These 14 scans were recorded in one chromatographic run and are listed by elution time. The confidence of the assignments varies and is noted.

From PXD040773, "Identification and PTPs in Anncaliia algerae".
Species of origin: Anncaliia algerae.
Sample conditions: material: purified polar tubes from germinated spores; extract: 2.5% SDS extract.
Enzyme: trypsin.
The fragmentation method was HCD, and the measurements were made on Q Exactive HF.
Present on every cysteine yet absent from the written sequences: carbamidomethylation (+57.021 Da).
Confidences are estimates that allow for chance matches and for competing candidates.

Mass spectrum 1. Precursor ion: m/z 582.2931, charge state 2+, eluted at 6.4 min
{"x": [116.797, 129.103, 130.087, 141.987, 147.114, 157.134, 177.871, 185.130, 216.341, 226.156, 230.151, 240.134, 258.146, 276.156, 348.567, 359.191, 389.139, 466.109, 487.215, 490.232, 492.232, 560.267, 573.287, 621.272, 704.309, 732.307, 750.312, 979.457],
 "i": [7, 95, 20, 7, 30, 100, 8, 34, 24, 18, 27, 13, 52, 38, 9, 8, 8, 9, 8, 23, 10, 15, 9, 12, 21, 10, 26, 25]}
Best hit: AITKEETDEK - almost certain
Molecular formula: C48H82N12O21
Share of listed intensity explained: 78%
Fragment matches:
y1	147.114
y2	276.156
y4	492.232
y5	621.272
y6	750.312
y8	979.457
y8++	490.232
b2	185.130
y1-H2O	129.103
y1-NH3	130.087
y2-H2O	258.146
y6-H2O	732.307
a2	157.134
prec-H2O++	573.287
int TK	230.151
int TKE	359.191

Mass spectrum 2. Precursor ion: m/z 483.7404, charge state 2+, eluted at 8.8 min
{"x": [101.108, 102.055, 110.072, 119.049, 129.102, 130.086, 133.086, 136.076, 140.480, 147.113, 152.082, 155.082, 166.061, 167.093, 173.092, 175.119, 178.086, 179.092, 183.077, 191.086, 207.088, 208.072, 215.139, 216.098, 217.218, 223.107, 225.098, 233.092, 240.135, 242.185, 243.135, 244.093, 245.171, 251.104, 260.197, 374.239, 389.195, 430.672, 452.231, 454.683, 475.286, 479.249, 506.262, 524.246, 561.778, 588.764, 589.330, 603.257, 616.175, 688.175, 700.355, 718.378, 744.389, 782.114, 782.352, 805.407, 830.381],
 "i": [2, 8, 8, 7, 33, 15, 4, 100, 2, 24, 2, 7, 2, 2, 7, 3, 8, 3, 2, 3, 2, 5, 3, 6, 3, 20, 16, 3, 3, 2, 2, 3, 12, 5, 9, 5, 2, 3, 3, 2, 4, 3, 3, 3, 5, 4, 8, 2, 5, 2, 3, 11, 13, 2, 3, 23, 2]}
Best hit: no reliable match

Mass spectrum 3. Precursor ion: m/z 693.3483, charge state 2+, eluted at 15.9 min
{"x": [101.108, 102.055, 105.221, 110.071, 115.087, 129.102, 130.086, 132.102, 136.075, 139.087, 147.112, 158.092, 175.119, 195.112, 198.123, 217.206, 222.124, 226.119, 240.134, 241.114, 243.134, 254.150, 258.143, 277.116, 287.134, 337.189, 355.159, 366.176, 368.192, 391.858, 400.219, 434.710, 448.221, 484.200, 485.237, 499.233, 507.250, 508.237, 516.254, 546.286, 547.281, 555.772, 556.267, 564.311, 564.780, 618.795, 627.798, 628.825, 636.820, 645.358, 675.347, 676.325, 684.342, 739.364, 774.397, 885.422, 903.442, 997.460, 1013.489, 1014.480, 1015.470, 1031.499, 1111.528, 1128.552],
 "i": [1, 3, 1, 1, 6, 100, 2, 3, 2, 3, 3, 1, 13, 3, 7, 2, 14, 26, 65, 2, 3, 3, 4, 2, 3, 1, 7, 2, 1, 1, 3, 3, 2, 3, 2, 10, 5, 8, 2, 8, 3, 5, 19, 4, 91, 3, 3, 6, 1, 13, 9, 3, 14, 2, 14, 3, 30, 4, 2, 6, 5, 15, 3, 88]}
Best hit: EKPQEEVREEL - almost certain
Molecular formula: C58H96N16O23
Share of listed intensity explained: 67%
Fragment matches:
y1	132.102
y4	546.286
y5	645.358
y6	774.397
y7	903.442
y8	1031.499
y8++	516.254
y9	1128.552
y9++	564.780
y10++	628.825
b2	258.143
b10++	627.798
y2-H2O	243.134
y7-H2O	885.422
y8-H2O	1013.489
y8-NH3	1014.480
y8-H2O++	507.250
y9-NH3	1111.528
y9-H2O++	555.772
y9-NH3++	556.267
b2-H2O	240.134
b2-NH3	241.114
b3-H2O	337.189
b10-H2O++	618.795
a1	102.055
prec-H2O++	684.342
int PQ-CO	198.123
int PQ	226.119
int PQE	355.159
int PQEE	484.200
imm. K	101.108

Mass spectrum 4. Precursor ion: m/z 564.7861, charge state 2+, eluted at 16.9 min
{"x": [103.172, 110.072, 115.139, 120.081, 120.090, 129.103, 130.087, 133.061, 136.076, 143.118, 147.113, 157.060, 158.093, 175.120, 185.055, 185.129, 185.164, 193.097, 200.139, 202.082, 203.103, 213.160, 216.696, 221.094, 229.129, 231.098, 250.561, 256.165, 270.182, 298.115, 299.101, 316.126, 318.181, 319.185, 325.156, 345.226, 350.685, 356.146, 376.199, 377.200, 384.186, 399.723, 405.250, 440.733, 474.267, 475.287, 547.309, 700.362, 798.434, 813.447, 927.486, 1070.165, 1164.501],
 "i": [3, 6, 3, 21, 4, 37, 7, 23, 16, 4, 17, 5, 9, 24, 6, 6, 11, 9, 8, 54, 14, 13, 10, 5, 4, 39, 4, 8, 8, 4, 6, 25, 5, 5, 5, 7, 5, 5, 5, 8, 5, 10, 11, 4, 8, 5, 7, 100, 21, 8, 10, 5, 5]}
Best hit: NSNIPEELGR - highly likely
Molecular formula: C46H77N15O18
Share of listed intensity explained: 41%
Fragment matches:
y1	175.120
y3	345.226
y4	474.267
y6	700.362
y6++	350.685
y7	813.447
y8	927.486
b2	202.082
b3	316.126
y1-NH3	158.093
b2-NH3	185.055
b3-H2O	298.115
b3-NH3	299.101
int PEE	356.146

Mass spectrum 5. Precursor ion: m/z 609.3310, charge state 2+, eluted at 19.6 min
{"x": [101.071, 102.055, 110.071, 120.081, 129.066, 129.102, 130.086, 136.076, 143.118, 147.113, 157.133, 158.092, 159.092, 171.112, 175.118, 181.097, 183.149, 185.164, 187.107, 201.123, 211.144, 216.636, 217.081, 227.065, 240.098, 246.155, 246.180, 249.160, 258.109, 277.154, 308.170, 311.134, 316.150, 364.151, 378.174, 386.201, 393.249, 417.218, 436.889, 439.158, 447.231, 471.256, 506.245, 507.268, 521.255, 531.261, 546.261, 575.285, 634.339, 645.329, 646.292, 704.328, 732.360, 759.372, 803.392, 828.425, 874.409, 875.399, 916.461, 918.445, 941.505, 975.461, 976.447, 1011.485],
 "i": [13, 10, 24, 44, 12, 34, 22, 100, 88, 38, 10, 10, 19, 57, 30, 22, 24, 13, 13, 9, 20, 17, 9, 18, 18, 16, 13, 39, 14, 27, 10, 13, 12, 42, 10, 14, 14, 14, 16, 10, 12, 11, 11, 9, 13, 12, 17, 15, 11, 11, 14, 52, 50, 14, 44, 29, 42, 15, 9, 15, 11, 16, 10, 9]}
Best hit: YLIGHLSDTAK - highly likely
Molecular formula: C55H88N14O17
Share of listed intensity explained: 29%
Fragment matches:
y1	147.113
y5	521.255
y6	634.339
y7++	386.201
y8	828.425
y9	941.505
y9++	471.256
b2	277.154
y1-H2O	129.102
y1-NH3	130.086
y2-NH3	201.123
a2	249.160
int IGH	308.170
int LSD	316.150
imm. H	110.071
imm. Y	136.076

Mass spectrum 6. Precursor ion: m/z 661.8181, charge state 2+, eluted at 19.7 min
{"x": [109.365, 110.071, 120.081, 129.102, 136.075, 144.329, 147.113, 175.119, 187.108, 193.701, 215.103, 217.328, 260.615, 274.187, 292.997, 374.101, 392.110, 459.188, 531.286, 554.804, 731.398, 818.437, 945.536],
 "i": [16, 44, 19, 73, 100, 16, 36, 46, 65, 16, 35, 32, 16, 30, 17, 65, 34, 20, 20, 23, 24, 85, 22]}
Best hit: EDM[Oxidation]ISSIQEVR - highly likely
Molecular formula: C53H91N15O22S
Share of listed intensity explained: 36%
Fragment matches:
y1	175.119
y2	274.187
y4	531.286
y6	731.398
y7	818.437
b3	392.110
b3-H2O	374.101

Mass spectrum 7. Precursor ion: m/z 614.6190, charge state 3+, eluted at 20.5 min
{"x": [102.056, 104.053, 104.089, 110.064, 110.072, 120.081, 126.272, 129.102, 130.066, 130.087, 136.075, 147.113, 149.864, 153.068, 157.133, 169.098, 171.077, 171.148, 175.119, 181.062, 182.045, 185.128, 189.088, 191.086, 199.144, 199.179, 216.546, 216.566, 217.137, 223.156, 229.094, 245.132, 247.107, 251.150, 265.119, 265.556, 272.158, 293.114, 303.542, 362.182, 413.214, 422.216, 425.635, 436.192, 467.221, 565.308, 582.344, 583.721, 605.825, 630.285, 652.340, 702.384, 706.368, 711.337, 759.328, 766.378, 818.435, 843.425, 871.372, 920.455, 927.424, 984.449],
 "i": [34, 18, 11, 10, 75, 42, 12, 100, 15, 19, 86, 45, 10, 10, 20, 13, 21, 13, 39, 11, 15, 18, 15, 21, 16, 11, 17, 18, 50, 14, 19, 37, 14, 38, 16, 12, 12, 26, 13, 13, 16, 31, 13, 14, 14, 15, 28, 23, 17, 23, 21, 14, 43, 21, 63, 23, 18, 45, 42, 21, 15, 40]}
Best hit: HLESYEVSMNSSM[Oxidation]IAK - almost certain
Molecular formula: C77H124N20O28S2
Share of listed intensity explained: 43%
Fragment matches:
y1	147.113
y5	565.308
y6	652.340
y7	766.378
y9	984.449
b2	251.150
b4	467.221
b5	630.285
b6	759.328
y1-H2O	129.102
y1-NH3	130.087
y9-CH4SO	920.455
b3-H2O	362.182
b8-H2O	927.424
a2	223.156
imm. E	102.056
imm. M	104.053
imm. H	110.072
imm. Y	136.075

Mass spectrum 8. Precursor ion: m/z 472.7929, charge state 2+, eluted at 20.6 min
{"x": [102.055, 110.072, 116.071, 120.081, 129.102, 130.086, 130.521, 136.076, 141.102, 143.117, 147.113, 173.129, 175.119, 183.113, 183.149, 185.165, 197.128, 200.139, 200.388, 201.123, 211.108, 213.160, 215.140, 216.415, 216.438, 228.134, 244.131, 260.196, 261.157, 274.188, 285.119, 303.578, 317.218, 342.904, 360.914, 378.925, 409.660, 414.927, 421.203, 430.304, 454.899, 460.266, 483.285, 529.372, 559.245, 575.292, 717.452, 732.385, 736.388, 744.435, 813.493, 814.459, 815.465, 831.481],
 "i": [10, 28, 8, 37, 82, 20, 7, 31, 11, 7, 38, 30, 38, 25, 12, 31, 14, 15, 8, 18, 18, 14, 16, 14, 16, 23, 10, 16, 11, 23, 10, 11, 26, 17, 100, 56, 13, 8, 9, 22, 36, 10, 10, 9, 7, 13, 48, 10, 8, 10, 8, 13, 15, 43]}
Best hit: INSTVLGIK - almost certain
Molecular formula: C42H77N11O13
Share of listed intensity explained: 30%
Fragment matches:
y1	147.113
y2	260.196
y3	317.218
y4	430.304
y5	529.372
y7	717.452
b2	228.134
y1-H2O	129.102
y1-NH3	130.086
y8-H2O	813.493
y8-NH3	814.459
b2-NH3	211.108
a2	200.139

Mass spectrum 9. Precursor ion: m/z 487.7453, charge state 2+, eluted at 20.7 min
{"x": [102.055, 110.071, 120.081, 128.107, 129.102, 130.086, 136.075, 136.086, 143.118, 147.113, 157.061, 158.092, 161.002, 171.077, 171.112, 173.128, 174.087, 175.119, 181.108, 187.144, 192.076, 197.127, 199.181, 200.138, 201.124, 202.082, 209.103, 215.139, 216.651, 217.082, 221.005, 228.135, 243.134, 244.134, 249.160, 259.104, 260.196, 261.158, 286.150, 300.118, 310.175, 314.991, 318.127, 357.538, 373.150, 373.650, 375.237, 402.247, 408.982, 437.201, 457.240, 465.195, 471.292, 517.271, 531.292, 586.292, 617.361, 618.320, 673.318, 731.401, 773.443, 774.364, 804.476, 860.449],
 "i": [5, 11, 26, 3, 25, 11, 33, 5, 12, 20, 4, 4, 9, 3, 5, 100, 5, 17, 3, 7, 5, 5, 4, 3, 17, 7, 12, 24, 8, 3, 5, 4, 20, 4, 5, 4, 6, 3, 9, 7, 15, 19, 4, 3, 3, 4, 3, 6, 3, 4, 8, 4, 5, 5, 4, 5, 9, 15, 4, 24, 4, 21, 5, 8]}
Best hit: SITSEFYK - highly likely
Molecular formula: C45H67N9O15
Share of listed intensity explained: 47%
Fragment matches:
y1	147.113
y2	310.175
y3	457.240
y4	586.292
y5	673.318
y6	774.364
b2	201.124
y1-H2O	129.102
y1-NH3	130.086
a2	173.128
int TSE-H2O	300.118
int TSE	318.127
int TSEF	465.195
imm. E	102.055
imm. F	120.081
imm. Y	136.075

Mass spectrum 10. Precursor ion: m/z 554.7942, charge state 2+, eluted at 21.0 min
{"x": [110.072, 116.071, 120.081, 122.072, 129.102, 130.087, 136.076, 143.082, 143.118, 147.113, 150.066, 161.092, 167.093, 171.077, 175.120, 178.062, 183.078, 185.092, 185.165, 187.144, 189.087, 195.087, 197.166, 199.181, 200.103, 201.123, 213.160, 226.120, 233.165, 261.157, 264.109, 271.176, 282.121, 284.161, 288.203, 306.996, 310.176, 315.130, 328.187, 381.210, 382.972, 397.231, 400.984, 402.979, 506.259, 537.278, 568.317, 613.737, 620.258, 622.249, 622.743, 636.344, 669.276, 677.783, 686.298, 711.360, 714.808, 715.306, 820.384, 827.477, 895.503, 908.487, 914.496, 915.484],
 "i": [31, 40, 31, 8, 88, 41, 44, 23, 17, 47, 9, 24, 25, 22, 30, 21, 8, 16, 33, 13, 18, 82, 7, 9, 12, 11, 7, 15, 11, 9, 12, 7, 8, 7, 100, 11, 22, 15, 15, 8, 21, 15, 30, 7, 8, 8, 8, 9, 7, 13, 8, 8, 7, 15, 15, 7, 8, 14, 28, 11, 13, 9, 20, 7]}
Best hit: GHSLFSVAYK - more likely than not
Fragment matches:
y1	147.113
y2	310.176
y3	381.210
y5++	284.161
y7	827.477
y8	914.496
b2	195.087
b3	282.121
y1-H2O	129.102
y1-NH3	130.087
b3-H2O	264.109
a2	167.093
imm. H	110.072
imm. F	120.081
imm. Y	136.076

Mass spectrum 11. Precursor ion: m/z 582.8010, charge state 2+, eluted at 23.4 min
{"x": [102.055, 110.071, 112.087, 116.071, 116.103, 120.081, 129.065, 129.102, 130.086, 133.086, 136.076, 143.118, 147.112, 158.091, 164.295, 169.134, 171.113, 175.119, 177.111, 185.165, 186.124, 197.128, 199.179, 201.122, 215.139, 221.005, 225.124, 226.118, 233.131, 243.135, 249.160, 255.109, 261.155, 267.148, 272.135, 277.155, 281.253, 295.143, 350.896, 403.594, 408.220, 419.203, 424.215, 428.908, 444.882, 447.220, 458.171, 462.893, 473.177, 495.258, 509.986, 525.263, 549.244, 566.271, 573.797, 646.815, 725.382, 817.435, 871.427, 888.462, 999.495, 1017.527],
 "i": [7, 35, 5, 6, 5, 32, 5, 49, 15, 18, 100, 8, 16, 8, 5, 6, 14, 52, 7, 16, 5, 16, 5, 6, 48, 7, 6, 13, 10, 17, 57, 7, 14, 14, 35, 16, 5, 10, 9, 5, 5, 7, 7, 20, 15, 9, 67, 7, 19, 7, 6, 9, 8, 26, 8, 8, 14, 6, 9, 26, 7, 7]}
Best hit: LYYSLTYNK - highly likely
Molecular formula: C56H81N11O16
Share of listed intensity explained: 31%
Fragment matches:
y1	147.112
y2	261.155
y3	424.215
y4	525.263
y6	725.382
b2	277.155
y1-H2O	129.102
y1-NH3	130.086
y7-NH3	871.427
a2	249.160
prec-H2O++	573.797
imm. Y	136.076

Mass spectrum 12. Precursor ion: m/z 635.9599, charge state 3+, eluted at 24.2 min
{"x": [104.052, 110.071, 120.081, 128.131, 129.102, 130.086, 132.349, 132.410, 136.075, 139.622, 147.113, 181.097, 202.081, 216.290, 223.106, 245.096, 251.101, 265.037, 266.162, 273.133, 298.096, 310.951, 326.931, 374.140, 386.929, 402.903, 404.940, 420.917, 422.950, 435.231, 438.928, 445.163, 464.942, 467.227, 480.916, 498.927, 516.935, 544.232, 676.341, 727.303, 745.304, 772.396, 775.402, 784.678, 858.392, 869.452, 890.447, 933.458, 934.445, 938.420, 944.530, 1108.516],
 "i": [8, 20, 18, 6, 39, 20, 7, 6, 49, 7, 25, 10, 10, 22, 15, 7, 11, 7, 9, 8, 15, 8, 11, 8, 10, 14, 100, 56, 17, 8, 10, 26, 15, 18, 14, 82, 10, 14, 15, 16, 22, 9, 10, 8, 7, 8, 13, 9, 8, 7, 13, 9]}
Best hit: CHFVSNIDPM[Oxidation]ELYHK - highly likely
Molecular formula: C84H124N22O25S2
Share of listed intensity explained: 35%
Fragment matches:
y1	147.113
y7++	467.227
b2	298.096
b3	445.163
b4	544.232
b6	745.304
b7	858.392
y1-H2O	129.102
y1-NH3	130.086
y2-H2O	266.162
y6-CH4SO	772.396
y7-CH4SO	869.452
y7-CH4SO++	435.231
imm. M	104.052
imm. H	110.071
imm. F	120.081
imm. Y	136.075

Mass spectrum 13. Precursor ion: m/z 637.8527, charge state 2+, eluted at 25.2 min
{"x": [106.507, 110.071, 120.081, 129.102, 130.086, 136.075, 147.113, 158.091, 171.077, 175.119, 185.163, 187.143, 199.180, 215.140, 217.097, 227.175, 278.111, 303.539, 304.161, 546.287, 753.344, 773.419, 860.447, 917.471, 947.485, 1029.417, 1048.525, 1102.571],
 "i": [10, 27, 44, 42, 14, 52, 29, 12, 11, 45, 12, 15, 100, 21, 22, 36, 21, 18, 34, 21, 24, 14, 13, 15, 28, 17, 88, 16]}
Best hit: ILTSSNILEER - almost certain
Molecular formula: C54H95N15O20
Share of listed intensity explained: 53%
Fragment matches:
y1	175.119
y2	304.161
y4	546.287
y6	773.419
y7	860.447
y8	947.485
y9	1048.525
b2	227.175
y1-NH3	158.091
a2	199.180
int LT-CO	187.143
int LT	215.140

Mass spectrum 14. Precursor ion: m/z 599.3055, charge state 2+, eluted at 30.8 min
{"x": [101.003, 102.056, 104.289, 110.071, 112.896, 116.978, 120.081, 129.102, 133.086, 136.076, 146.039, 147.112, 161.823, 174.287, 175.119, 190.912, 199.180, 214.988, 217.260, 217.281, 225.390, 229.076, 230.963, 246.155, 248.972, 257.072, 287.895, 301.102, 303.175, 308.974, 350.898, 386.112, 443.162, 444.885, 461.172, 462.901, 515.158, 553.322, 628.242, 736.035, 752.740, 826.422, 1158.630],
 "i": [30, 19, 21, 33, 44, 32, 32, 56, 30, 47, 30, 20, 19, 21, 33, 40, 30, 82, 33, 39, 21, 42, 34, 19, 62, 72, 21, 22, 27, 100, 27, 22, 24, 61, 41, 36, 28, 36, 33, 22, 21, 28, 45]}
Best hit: no peptide assigned